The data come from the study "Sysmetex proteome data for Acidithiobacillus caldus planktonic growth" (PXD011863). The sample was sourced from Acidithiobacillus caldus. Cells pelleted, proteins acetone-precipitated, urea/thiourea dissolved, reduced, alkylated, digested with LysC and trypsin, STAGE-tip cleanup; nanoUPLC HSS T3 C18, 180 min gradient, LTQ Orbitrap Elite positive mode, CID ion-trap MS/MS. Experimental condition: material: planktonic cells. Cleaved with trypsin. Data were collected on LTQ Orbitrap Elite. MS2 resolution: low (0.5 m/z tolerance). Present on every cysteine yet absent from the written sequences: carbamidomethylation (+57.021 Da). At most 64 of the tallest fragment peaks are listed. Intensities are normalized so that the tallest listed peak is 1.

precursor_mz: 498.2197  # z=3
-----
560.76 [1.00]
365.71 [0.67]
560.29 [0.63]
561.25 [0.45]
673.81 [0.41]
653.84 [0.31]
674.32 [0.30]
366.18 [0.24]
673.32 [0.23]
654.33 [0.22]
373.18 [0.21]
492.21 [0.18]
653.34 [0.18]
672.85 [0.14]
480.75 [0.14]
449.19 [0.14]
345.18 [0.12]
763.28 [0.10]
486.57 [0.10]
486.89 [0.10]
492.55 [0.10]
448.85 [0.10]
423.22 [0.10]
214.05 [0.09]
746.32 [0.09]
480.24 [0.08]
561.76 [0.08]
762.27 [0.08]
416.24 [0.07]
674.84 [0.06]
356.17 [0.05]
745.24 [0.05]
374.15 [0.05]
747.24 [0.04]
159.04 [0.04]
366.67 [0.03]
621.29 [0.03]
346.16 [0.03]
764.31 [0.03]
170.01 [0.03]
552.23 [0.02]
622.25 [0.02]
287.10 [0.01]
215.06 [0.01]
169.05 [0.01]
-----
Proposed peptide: WWCN[Deamidated]DGRTPGSR
Chance of being right: 80%
Next best: WWCNDGRTPGSR with an M+1 precursor, probability 5%
Source protein: Lysozyme C (LYZ, P00698)
Protein's organism: Gallus gallus
Fragment ions (top candidate): 560.76 = y10++, 365.71 = y7++, 653.84 = y11++, 673.32 = y6, 373.18 = b2, 492.21 = precursor-H2O+++, 480.75 = y9++, 345.18 = a2, 763.28 = b5, 423.22 = y8++, 746.32 = b5-NH3, 416.24 = y4, 745.24 = b5-H2O, 374.15 = b2 iso1, 747.24 = b5-NH3 iso1, 764.31 = b5 iso1